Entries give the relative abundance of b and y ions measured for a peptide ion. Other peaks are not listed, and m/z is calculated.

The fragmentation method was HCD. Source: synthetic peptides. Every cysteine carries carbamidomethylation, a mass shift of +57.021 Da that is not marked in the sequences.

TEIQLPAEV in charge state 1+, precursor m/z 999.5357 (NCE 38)
118.0863 10 y1+
231.0975 999 b2+
247.1288 52 y2+
318.1660 40 y3+
344.1816 278 b3+
415.2187 192 y4+
472.2402 85 b4+
528.3028 21 y5+
585.3243 20 b5+

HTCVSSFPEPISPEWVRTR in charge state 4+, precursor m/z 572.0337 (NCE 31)
175.1190 39 y1+
239.1139 20 b2+
359.2114 13 y5++
399.1445 26 b3+
414.2314 161 y10+++
472.2591 50 y7++
489.5965 119 y12+++
498.2129 44 b4+
515.7751 141 y8++
572.3171 378 y9++
585.2449 24 b5+
620.8435 999 y10++
672.2770 99 b6+
685.3647 124 y11++
733.8912 461 y12++
807.4254 18 y13++
819.3454 144 b7+
943.5108 21 y7+
1045.4408 21 b9+

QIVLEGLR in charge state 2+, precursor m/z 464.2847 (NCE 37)
175.1190 317 y1+
242.1499 88 b2+
288.2030 25 y2+
294.1792 7 y5++
341.2183 20 b3+
345.2245 640 y3+
454.3024 2 b4+
474.2671 565 y4+
587.3511 789 y5+
686.4196 999 y6+
753.4505 2 b7+
799.5036 68 y7+

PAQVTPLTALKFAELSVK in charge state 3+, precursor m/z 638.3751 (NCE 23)
147.1128 56 y1+
169.0972 391 b2+
297.1557 393 b3+
396.2242 187 b4+
397.2263 41 y7++
446.2973 55 y4+
461.2738 23 y8++
497.2718 101 b5+
553.3344 34 y10++
634.3741 45 b12++
646.3770 44 y6+
669.8926 16 b13++
708.9267 330 y13++
734.4139 39 b14++
759.4505 530 y14++
793.4454 163 y7+
808.4564 15 b8+
808.9847 700 y15++
873.0140 999 y16++
879.4935 46 b9+
908.5326 399 y17++
921.5404 73 y8+
992.5775 76 b10+

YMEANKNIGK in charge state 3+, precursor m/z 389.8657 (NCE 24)
147.1128 71 y1+
204.1343 161 y2+
216.1343 8 y4++
280.1818 14 y5++
295.1111 70 b2+
317.2183 56 y3+
337.2032 41 y6++
372.7218 204 y7++
424.1537 24 b3+
431.2613 103 y4+
437.2431 525 y8++
502.7633 999 y9++
559.3562 63 y5+
673.3992 87 y6+
744.4363 174 y7+
851.3716 14 b7+
873.4789 73 y8+

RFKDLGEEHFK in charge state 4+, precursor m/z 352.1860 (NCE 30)
147.1128 798 y1+
216.1237 102 y3++
274.1530 755 b4++
287.1485 116 y7+++
294.1812 581 y2+
304.1768 911 b2+
330.6950 103 b5++
373.6770 666 y6++
423.7271 61 b7++
430.2191 80 y7++
431.2401 331 y3+
432.2718 358 b3+
488.2484 97 b8++
547.2987 629 b4+
560.2827 347 y4+
689.3253 108 y5+
746.3468 999 y6+